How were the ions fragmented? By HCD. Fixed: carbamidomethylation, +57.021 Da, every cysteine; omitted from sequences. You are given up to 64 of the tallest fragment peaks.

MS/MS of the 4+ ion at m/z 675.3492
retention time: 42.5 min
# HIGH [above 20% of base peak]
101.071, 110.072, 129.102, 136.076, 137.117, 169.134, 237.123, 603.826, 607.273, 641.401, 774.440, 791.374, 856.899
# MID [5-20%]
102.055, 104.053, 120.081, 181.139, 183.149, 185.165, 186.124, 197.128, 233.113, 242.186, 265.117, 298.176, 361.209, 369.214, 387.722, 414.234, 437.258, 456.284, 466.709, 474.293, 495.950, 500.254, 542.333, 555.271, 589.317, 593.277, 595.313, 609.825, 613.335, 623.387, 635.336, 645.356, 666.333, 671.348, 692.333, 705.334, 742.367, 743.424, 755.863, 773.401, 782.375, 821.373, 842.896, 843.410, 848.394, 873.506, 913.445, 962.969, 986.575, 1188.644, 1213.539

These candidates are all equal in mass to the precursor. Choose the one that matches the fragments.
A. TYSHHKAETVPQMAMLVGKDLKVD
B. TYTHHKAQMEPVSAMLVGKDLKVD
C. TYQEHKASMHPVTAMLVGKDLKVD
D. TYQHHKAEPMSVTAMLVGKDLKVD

C (TYQEHKASMHPVTAMLVGKDLKVD).

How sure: 99%
Ions assigned: 101.071 is imm Q | 102.055 is imm E | 104.053 is imm M | 110.072 is imm H | 136.076 is imm Y | 169.134 is int PV-CO | 186.124 is int GK | 197.128 is int PV | 233.113 is y(2) | 237.123 is a(2) | 242.186 is int LK | 265.117 is b(2) | 298.176 is int PVT | 361.209 is y(3) | 369.214 is int PVTA | 387.722 is y(7)(2+) | 414.234 is int GKDL | 437.258 is y(8)(2+) | 456.284 is y(4)-H2O | 474.293 is y(4) | 495.950 is y(14)(3+) | 500.254 is int PVTAM | 589.317 is y(5) | 607.273 is b(10)(2+) | 613.335 is int PVTAML | 645.356 is y(12)(2+) | 705.334 is b(12)(2+) | 742.367 is b(20)(3+) | 743.424 is y(14)(2+) | 755.863 is b(13)(2+) | 774.440 is y(7) | 782.375 is b(14)-H2O(2+) | 791.374 is b(14)(2+) | 848.394 is b(15)-NH3(2+) | 856.899 is b(15)(2+) | 873.506 is y(8) | 913.445 is b(16)(2+) | 962.969 is b(17)(2+) | 986.575 is y(9) | 1188.644 is y(11) | 1213.539 is b(10)